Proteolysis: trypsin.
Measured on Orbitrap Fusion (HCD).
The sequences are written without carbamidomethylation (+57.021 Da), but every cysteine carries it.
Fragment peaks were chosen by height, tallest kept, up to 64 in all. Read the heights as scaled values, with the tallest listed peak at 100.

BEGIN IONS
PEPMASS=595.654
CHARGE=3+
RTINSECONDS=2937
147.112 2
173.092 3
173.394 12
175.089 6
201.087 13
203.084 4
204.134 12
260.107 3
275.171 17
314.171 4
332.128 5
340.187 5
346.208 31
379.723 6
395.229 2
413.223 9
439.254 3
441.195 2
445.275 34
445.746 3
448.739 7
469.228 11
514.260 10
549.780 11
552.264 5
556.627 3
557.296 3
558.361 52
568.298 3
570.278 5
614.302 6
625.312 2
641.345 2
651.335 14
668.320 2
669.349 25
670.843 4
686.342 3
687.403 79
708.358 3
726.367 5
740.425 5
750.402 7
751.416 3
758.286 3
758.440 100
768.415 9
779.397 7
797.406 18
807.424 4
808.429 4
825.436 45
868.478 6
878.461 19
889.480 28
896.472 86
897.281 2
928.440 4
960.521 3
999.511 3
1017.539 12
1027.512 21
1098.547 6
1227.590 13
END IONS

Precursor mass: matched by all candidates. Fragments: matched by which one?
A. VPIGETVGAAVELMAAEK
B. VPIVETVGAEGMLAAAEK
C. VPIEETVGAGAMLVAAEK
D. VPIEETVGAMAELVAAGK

It is D, VPIEETVGAMAELVAAGK.

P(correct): 85%
Not ruled out: PVIEETVGAMAELVAAGK (confidence 15%)
Fragment ions, taking the likeliest candidate: 758.440 = y8, 896.472 = b9, 687.403 = y7, 558.361 = y6, 825.436 = b8, 445.275 = y5, 346.208 = y4, 889.480 = y9, 669.349 = b6, 1027.512 = b10, 878.461 = b9-H2O, 275.171 = y3, 651.335 = b6-H2O, 201.087 = internal-AE, 1227.590 = b12, 1017.539 = y11, 204.134 = y2, 469.228 = internal-PIEE, 768.415 = b7, 750.402 = b7-H2O, 1098.547 = b11, 379.723 = y8 2+, 175.089 = internal-AM-CO, 868.478 = a9, 332.128 = internal-MAE, 570.278 = internal-PIEET, 740.425 = y8-H2O, 340.187 = internal-PIE, 203.084 = internal-AM, 808.429 = b8-H2O iso1, 807.424 = b8-H2O, 314.171 = internal-AEL, 173.092 = internal-AE-CO, 260.107 = internal-GAM, 960.521 = y10, 568.298 = b5, 999.511 = a10, 439.254 = b4, 147.112 = y1